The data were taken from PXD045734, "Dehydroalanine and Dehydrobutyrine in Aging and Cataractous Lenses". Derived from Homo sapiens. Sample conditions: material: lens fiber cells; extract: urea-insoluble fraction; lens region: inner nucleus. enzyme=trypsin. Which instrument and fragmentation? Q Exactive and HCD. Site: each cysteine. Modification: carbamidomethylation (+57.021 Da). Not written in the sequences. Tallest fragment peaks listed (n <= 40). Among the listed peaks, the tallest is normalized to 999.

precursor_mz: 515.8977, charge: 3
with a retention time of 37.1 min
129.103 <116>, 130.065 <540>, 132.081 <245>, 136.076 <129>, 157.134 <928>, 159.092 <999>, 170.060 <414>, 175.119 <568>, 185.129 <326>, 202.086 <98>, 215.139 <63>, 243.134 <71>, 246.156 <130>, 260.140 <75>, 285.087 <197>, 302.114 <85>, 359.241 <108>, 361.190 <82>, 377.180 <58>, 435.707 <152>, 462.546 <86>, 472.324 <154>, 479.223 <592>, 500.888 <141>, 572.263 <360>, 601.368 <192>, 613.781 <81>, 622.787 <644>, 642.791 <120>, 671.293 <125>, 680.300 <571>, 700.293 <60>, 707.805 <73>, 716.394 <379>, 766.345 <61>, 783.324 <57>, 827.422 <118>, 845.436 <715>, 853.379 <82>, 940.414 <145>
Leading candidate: WN[+0.9840]TWSSSYRSDR
Chance of being right: 0.99
Close rivals: -
Modifications: deamidation on N2
Molecular formula: C67H92N20O23
Calculated mass: 1544.6644 Da
Protein: Beta-crystallin B1 (CRYBB1, P53674)
Species: Homo sapiens
Measured neutral mass: 1544.671 Da
Order not fixed by the main ion series: S6-R9, S10-D11
Peak annotations: 136.076 immonium Y | 159.092 immonium W | 175.119 y1 | 285.087 b2-NH3 | 302.114 b2 | 377.180 y3 | 435.707 y7 2+ | 479.223 y8 2+ | 572.263 y9 2+ | 613.781 y10-H2O 2+ | 622.787 y10 2+ | 671.293 y11-H2O 2+ | 680.300 y11 2+ | 766.345 y6-NH3 | 853.379 y7-NH3 | 940.414 y8-NH3